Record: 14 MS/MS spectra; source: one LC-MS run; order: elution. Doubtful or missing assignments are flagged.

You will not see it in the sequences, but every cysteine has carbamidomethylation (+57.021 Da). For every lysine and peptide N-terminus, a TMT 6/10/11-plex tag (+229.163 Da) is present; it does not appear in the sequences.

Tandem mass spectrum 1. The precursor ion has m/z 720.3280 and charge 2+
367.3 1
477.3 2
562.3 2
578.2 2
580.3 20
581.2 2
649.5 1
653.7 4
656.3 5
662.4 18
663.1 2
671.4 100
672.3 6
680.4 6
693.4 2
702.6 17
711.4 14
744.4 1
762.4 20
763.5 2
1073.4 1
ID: HGSS[Phospho]PSTGASSR
Assignment confidence: 80%
Could also be: HGS[Phospho]SPSTGASSR 5%; other 15%
Fragment assignments (top candidate): {"y(5)": 477.3, "b(4)-98": 580.3, "b(4)-98 M+1": 581.2, "precursor-98^2+": 671.4, "precursor-18^2+": 711.4, "y(8)": 762.4, "y(8) M+1": 763.5}

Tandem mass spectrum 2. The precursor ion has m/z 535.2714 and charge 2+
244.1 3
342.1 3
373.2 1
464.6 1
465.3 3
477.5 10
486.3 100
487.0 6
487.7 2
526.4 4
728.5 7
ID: LGGRDS[Phospho]R
Assignment confidence: 60%
Could also be: other 40%
Fragment assignments: {"y(2)-98": 244.1, "y(2)": 342.1, "precursor-98^2+": 486.3, "precursor-18^2+": 526.4, "b(5)": 728.5}

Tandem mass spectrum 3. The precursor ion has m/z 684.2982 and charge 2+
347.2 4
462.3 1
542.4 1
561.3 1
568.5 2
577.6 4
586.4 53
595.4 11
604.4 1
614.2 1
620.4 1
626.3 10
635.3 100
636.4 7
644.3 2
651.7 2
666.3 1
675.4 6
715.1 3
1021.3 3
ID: RS[Phospho]SS[Phospho]VDTAR
Assignment confidence: 50%
Could also be: RSS[Phospho]S[Phospho]VDTAR 40%; RS[Phospho]S[Phospho]SVDTAR 5%
Fragment assignments (top candidate): {"y(3)": 347.2, "b(3)-98": 542.4, "precursor-98^2+": 635.3, "precursor-18^2+": 675.4, "b(6)": 1021.3}

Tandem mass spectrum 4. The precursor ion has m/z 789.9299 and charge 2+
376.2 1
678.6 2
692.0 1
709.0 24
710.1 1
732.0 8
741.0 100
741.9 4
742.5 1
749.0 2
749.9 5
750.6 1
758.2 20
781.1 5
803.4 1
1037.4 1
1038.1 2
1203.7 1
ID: KM[Oxidation]S[Phospho]SSGAK
Assignment confidence: 70%
Could also be: KM[Oxidation]SSS[Phospho]GAK 10%; KM[Oxidation]SS[Phospho]SGAK 10%
Fragment assignments (top candidate): {"precursor-98^2+": 741.0, "precursor-18^2+": 781.1, "b(3)-98": 803.4, "b(7)": 1203.7}

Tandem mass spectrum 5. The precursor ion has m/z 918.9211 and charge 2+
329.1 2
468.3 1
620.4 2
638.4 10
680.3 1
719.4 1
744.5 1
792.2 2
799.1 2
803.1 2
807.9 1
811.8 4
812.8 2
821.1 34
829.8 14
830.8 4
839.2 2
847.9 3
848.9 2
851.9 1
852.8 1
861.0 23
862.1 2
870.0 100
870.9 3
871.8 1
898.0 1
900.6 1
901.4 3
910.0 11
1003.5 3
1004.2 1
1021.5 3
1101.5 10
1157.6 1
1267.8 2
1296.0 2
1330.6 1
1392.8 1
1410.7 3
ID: THTS[Phospho]PPRAPSS[Phospho]PGR
Assignment confidence: 65%
Could also be: THTS[Phospho]PPRAPS[Phospho]SPGR 10%; THT[Phospho]SPPRAPSS[Phospho]PGR 5%; other 20%
Fragment assignments (top candidate): {"b(4)-98": 638.4, "precursor-98^2+": 870.0, "precursor-18^2+": 910.0, "y(10)-98": 1003.5, "y(10)": 1101.5, "b(11)-98": 1410.7}

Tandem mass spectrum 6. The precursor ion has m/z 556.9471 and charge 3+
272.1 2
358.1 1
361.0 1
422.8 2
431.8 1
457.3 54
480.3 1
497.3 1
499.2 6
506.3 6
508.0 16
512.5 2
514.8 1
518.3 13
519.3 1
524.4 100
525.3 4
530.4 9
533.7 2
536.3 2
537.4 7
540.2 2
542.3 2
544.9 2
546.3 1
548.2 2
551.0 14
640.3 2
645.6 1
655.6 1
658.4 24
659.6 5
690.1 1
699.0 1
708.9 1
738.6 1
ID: QGSGRES[Phospho]PSLVSR
Assignment confidence: 95%
Fragment assignments: {"b(6)^2+": 422.8, "b(7)-98^2+": 457.3, "precursor-98^3+": 524.4, "precursor-18^3+": 551.0, "y(6)": 658.4, "y(6) M+1": 659.6}

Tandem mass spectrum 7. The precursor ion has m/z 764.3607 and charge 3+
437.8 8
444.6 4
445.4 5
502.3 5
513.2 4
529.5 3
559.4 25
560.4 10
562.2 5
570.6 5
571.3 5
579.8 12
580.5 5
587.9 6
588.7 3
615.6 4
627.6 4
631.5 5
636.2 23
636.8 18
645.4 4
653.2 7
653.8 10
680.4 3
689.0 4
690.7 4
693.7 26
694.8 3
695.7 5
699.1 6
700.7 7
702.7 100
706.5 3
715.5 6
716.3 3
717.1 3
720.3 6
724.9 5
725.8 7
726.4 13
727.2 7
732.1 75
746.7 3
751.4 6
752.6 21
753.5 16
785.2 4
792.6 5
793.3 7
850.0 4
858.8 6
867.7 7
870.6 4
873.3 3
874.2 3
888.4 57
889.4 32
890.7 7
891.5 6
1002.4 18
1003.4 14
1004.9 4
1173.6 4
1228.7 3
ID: QHS[Phospho]QTPSTLNPTMPASER
Assignment confidence: 55%
Could also be: QHSQT[Phospho]PSTLNPTMPASER 40%
Fragment assignments (top candidate): {"y(5)": 559.4, "y(5) M+1": 560.4, "b(8)-18^2+": 579.8, "b(10)-98^2+": 653.8, "b(10)-18^2+ or b(10)-17^2+": 693.7, "b(10)^2+": 702.7, "precursor-98^3+": 732.1, "b(12)-98^2+": 752.6, "y(16)-98^2+": 850.0, "y(8)": 888.4, "y(8) M+1": 889.4, "y(9)": 1002.4, "y(9) M+1": 1003.4}

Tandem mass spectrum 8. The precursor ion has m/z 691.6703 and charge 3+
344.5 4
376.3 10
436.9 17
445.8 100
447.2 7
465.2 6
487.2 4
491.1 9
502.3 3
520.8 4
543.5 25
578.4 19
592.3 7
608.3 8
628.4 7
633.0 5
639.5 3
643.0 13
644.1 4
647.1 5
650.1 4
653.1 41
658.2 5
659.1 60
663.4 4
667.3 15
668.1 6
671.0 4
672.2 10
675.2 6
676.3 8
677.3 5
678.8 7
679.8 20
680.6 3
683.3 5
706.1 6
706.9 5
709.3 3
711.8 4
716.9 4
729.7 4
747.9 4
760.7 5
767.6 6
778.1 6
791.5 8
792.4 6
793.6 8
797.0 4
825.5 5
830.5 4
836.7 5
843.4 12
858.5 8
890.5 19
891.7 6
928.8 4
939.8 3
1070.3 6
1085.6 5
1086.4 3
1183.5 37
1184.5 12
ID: LTS[Phospho]SCPDLPSQSDK
Assignment confidence: 40%
Could also be: LTSS[Phospho]CPDLPSQSDK 35%; LT[Phospho]SSCPDLPSQSDK 25%
Fragment assignments (top candidate): {"y(1)": 376.3, "y(6)^2+": 445.8, "y(2)": 491.1, "y(7)^2+": 502.3, "b(8)-98^2+": 543.5, "y(3)": 578.4, "y(9)^2+": 608.3, "precursor-98^3+": 659.1, "y(10)-17^2+ or y(10)-18^2+": 679.8, "y(6)": 890.5, "y(6) M+1": 891.7, "b(8)-98": 1085.6, "b(8)-98 M+1": 1086.4, "b(8)": 1183.5, "b(8) M+1": 1184.5}

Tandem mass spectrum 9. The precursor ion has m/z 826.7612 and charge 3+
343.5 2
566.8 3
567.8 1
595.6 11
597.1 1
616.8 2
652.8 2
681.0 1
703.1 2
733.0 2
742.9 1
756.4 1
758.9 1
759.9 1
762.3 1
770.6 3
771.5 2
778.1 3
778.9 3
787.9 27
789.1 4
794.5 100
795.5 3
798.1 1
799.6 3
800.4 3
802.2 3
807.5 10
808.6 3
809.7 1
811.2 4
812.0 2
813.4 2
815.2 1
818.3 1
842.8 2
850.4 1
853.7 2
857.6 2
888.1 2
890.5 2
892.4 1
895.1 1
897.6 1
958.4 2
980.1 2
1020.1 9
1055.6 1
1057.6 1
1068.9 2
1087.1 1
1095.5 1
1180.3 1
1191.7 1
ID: LPNLAS[Phospho]PSAEGPPRPSPGTAPR
Assignment confidence: 75%
Could also be: LPNLASPS[Phospho]AEGPPRPSPGTAPR 15%
Fragment assignments (top candidate): {"y(11)^2+": 566.8, "y(12)^2+": 595.6, "y(16)^2+": 787.9, "precursor-98^3+": 794.5, "b(14)-98^2+": 800.4, "b(6)-98": 807.5, "b(6)-98 M+1": 808.6, "y(20)^2+": 1020.1}

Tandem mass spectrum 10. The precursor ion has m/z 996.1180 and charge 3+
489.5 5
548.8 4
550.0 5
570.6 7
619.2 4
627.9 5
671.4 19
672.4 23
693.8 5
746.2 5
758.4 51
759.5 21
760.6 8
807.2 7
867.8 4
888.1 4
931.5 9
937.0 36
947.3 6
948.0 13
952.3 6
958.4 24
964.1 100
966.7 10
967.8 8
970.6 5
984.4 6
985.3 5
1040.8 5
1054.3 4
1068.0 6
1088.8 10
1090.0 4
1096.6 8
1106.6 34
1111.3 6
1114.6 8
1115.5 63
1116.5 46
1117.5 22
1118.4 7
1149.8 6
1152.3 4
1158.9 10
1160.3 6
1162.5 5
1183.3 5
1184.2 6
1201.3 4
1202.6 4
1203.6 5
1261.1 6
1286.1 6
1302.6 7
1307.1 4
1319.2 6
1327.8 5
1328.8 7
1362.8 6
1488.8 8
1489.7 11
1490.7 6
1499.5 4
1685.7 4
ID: GPPEGSETMPYIDES[Phospho]PTMSPQLSAR
Assignment confidence: 75%
Could also be: GPPEGSETMPYIDESPTMS[Phospho]PQLSAR 10%; GPPEGSETMPYIDESPT[Phospho]MSPQLSAR 5%
Fragment assignments (top candidate): {"y(11)^2+": 627.9, "y(6)": 671.4, "y(7)": 758.4, "y(7) M+1": 759.5, "b(8)-18": 966.7, "b(8)-18 M+1": 967.8, "b(8)": 984.4, "y(19)-98^2+": 1068.0, "b(9)": 1115.5, "b(9) M+1": 1116.5, "b(19)^2+": 1158.9, "b(22)^2+": 1327.8, "b(12)": 1488.8}

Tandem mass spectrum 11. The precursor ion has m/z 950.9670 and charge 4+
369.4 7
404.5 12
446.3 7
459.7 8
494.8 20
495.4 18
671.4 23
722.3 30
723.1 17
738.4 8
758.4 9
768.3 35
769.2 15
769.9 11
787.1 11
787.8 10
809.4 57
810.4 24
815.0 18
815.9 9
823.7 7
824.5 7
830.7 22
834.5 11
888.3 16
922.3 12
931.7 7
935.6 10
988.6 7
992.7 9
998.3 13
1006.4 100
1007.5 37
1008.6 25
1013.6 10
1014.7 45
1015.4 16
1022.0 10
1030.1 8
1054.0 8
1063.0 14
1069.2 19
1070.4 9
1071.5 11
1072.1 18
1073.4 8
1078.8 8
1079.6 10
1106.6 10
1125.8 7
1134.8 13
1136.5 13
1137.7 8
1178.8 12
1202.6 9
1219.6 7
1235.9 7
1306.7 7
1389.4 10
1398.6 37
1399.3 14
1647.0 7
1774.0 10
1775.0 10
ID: SSPGLYTAPVQDSLQPTAVSPTYSSDISPVS[Phospho]PSR
Assignment confidence: 75%
Could also be: SSPGLYTAPVQDSLQPTAVSPTYSSDISPVSPS[Phospho]R 15%; SSPGLYTAPVQDSLQPTAVSPTYSSDIS[Phospho]PVSPSR 10%
Fragment assignments (top candidate): {"b(5)": 671.4, "y(6)": 722.3, "y(14)^2+": 787.1, "y(7)": 809.4, "y(7) M+1": 810.4, "b(14)^2+": 823.7, "y(8)-98": 824.5, "b(6)": 834.5, "y(8)": 922.3, "b(7)": 935.6, "b(8)-18": 988.6, "b(8)": 1006.4, "b(8) M+1": 1007.5, "y(19)^2+": 1014.7, "b(18)^2+": 1022.0, "b(19)^2+": 1071.5, "y(20)^2+": 1078.8, "y(22)^2+": 1178.8, "b(10)": 1202.6, "y(23)^2+": 1235.9, "y(26)^2+": 1398.6, "b(15)": 1774.0, "b(15) M+1": 1775.0}

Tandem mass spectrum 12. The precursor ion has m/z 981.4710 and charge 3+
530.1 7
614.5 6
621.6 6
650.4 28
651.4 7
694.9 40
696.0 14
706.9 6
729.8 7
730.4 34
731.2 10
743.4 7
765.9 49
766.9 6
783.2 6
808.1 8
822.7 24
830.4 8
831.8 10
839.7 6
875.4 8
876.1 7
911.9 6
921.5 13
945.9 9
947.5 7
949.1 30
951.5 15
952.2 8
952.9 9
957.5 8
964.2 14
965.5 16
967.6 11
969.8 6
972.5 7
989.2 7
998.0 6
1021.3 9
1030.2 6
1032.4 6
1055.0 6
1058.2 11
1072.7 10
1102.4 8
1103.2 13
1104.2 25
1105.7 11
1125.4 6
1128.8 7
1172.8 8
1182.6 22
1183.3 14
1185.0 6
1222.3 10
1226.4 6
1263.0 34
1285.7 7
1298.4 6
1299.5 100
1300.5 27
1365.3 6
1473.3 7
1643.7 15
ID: EPTSVSDSENIAAIPS[Phospho]PVTSPVLS[Phospho]R
Assignment confidence: 45%
Could also be: EPTSVSDSENIAAIPS[Phospho]PVTS[Phospho]PVLSR 30%; EPTSVSDSENIAAIPSPVTS[Phospho]PVLS[Phospho]R 10%; other 15%
Fragment assignments (top candidate): {"y(11)^2+": 650.4, "b(11)^2+": 694.9, "y(12)^2+": 706.9, "b(12)^2+": 730.4, "b(5)": 743.4, "b(13)^2+": 765.9, "b(14)^2+": 822.7, "b(6)": 830.4, "y(8)-17": 921.5, "precursor-98^3+": 949.1, "b(8)": 1032.4, "b(19)^2+": 1103.2, "y(11)": 1299.5, "y(11) M+1": 1300.5, "b(14)": 1643.7}

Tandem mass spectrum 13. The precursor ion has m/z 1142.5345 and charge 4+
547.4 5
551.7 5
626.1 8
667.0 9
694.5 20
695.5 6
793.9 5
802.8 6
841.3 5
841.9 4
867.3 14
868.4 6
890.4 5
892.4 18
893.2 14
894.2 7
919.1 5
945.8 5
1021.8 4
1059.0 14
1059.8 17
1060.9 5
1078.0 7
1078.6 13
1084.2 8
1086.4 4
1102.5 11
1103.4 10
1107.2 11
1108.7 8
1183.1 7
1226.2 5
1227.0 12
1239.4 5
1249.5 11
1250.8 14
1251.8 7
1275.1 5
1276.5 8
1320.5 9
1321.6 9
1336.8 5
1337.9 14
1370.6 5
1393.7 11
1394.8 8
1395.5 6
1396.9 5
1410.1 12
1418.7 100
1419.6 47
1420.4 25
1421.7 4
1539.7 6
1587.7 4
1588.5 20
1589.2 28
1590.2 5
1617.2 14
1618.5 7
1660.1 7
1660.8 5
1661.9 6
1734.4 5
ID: TSEFPTPLFSGPLEPVACGSVISEGSPLTEQEESS[Phospho]PSHDR
Assignment confidence: 60%
Could also be: TSEFPTPLFSGPLEPVACGSVISEGSPLTEQEESSPS[Phospho]HDR 15%; TSEFPTPLFSGPLEPVACGSVISEGSPLTEQEES[Phospho]SPSHDR 10%; other 15%
Fragment assignments (top candidate): {"y(10)^2+": 626.1, "b(6)": 892.4, "y(29)^3+": 1059.0, "b(8)": 1102.5, "b(8) M+1": 1103.4, "b(9) or b(22)-18^2+": 1249.5, "y(24)^2+ or y(25)-98^2+": 1320.5, "b(11)": 1393.7, "b(11) M+1": 1394.8, "y(29)^2+": 1587.7, "y(31)^2+": 1660.1}

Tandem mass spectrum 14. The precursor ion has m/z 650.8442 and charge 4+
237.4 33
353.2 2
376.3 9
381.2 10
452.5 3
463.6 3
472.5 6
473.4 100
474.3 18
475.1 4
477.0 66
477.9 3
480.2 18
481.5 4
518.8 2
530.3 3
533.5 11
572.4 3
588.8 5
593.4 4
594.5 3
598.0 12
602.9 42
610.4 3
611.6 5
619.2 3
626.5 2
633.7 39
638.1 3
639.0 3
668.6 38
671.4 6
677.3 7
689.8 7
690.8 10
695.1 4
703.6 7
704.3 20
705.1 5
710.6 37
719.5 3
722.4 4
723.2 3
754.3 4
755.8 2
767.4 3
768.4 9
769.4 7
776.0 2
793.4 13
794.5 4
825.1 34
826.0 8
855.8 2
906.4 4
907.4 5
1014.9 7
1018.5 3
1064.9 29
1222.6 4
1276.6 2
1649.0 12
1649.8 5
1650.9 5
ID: NEPTT[Phospho]PSWLAEIPPWVPK
Assignment confidence: 90%
Could also be: NEPTTPS[Phospho]WLAEIPPWVPK 5%
Fragment assignments (top candidate): {"y(2)^2+ or b(2)^2+": 237.4, "y(1)": 376.3, "y(2) or b(2)": 473.4, "y(6)^2+": 477.0, "y(7)^2+": 533.5, "y(3)": 572.4, "y(8)^2+": 598.0, "y(9)^2+": 633.7, "b(9)^2+": 668.6, "b(4)": 671.4, "b(10)-18^2+": 695.1, "b(10)^2+": 704.3, "b(11)-98^2+": 719.5, "b(11)^2+": 768.4, "b(12)-98^2+": 776.0, "b(12)^2+": 825.1, "y(5)": 855.8, "b(7)-18": 1018.5, "y(16)^2+ or b(16)^2+": 1064.9, "b(8)": 1222.6, "b(12)": 1649.0}

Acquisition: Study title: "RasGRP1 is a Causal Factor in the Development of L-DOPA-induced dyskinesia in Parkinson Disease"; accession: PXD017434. Sampled organism(s): Mus musculus. Striatum lysed in RIPA, acetone precipitated, reduced/alkylated, trypsin digested, TMT labelled and pooled; phosphopeptides enriched with Fe-NTA; nanoLC on PepMap C18 (240 min gradient), Orbitrap Fusion SPS-MS3. Conditions of this sample: material: striatum; treatment: L-DOPA; extract: phosphopeptide enrichment (Fe-NTA). The protease used was trypsin. Run on Orbitrap Fusion, fragmented with CID. Fragment masses are of low resolution, good to about 0.5 m/z.